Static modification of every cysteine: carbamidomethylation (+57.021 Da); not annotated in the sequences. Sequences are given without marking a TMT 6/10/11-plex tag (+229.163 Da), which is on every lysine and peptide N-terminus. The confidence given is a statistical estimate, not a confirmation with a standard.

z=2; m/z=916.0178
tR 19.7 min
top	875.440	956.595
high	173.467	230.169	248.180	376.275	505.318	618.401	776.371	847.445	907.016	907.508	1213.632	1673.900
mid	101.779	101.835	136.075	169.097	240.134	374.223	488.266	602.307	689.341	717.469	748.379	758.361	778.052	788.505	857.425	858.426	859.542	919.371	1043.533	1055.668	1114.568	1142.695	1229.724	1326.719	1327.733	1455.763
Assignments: y7 at 956.595, b7 at 875.440, intact tag at 230.169, precursor-17(2+) at 907.508, y1 at 376.275, b6 at 776.371, a7 at 847.445, y3 at 618.401, y2 at 505.318, precursor-18(2+) at 907.016, b11 at 1213.632, b10 at 1114.568, b4 at 602.307, b9 at 1043.533, b5 at 689.341, b13 at 1455.763, y4 at 717.469, a6 at 748.379, y5 at 788.505, b7-18 at 857.425, b12 iso1 at 1327.733, b12 at 1326.719, y9 at 1142.695, y8 at 1055.668, b6-18 at 758.361, b3 at 488.266, y6 at 859.542, b2 at 374.223, PA internal at 169.097, y10 at 1229.724, PAA internal at 240.134
Match: GSNNSSVPAAVLEK
Assignment confidence: 0.99
Also possible: nothing close
Modified residues: only the fixed ones | Elemental formula: C73[13C]8H137N19[15N]2O26 | Theoretical neutral mass: 1830.0253 Da | Precursor error: -2.3 ppm | Protein match: Calcofluor white hypersensitive protein (CTHT_0020100, G0S388) | Taxon: Chaetomium thermophilum | Observed mass: 1830.021 Da | Stretches of unproven order: G1-S2

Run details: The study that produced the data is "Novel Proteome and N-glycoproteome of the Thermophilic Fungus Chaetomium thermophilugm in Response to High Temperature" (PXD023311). The sample derives from Thermochaetoides thermophila. Recorded for this sample: strain: CGMCC 3.17990; material: mycelium; medium: CCM medium; time: 3 days growth; temperature: 30, 50 and 55 °C mixed in one TMT set; fraction: 4. Protease: trypsin. The instrument was Q Exactive Plus, and the fragmentation method was HCD.